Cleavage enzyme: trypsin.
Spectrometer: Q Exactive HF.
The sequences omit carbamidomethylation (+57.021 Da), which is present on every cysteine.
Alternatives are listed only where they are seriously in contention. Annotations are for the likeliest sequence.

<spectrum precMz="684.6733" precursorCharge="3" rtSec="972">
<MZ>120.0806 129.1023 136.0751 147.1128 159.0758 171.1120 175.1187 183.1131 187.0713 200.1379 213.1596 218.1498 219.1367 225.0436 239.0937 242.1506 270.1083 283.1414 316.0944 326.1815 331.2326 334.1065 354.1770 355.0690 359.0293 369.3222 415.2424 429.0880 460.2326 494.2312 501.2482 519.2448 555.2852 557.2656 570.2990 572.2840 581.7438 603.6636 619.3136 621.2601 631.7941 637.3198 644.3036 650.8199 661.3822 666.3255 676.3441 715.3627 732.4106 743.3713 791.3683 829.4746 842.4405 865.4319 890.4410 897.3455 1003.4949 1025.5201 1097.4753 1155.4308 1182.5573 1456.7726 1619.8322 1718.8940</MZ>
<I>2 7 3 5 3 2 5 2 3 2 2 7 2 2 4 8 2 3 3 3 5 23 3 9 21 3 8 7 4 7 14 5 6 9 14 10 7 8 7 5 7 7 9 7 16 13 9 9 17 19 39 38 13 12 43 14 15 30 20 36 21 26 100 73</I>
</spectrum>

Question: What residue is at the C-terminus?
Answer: K, that is, lysine.

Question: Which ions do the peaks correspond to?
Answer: y1 +K 147.1128 | y2 +A 218.1498 | y3 +I 331.2326 | y7 661.3822 | y9 +PA 829.4746 | y9++ 415.2424 | y15 1456.7726 | y16 +Y 1619.8322 | y17 +V 1718.8940 | b2 +DA 187.0713 | b3 +M[Oxidation] 334.1065 | y1-H2O 129.1023 | y2-H2O 200.1379 | b3-CH4SO 270.1083 | b3-H2O 316.0944 | a2 159.0758 | Imm-Y 136.0751

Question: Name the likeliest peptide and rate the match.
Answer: DAM[Oxidation]VYARPTSDPAATSAIAK
Estimated confidence: near certain, 99%

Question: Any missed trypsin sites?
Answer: Zero missed sites.